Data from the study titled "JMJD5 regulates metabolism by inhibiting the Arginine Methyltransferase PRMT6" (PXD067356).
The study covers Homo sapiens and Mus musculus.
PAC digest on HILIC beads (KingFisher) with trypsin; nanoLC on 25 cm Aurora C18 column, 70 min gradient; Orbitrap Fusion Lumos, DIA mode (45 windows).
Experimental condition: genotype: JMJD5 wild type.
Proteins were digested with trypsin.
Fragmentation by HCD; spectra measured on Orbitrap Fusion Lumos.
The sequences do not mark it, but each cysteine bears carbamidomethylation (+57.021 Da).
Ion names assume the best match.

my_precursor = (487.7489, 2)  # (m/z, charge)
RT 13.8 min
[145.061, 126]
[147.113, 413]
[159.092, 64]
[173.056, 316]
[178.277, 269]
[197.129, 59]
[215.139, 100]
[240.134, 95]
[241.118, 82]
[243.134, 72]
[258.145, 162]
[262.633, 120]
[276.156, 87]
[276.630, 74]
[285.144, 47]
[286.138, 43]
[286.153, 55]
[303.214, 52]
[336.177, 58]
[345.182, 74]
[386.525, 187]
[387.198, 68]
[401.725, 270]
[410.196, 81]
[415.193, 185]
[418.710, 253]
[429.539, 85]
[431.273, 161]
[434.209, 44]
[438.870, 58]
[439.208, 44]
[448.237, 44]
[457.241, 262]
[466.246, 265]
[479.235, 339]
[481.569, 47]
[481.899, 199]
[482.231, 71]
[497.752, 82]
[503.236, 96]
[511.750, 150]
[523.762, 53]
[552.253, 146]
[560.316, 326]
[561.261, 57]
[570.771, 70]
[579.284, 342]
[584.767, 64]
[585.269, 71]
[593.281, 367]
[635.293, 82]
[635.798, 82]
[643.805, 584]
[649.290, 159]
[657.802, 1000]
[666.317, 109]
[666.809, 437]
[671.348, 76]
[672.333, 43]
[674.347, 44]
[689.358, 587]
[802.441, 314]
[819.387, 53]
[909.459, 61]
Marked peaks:
689.358	y5
147.113	y1
479.235	precursor-NH3(2+)
560.316	y4
173.056	b1
802.441	y6
401.725	y6(2+)
258.145	a2
431.273	y3
145.061	a1
671.348	y5-H2O
345.182	y5(2+)
336.177	y5-H2O(2+)
303.214	y2
286.138	b2
672.333	y5-NH3
Best candidate: (carb)-ELEEQRK
Confidence in the match: 90%
Formula: C39H67N13O16; Mass error: +0.4 ppm; Bond coverage: 6 of 6; Residues whose order the peaks leave open: none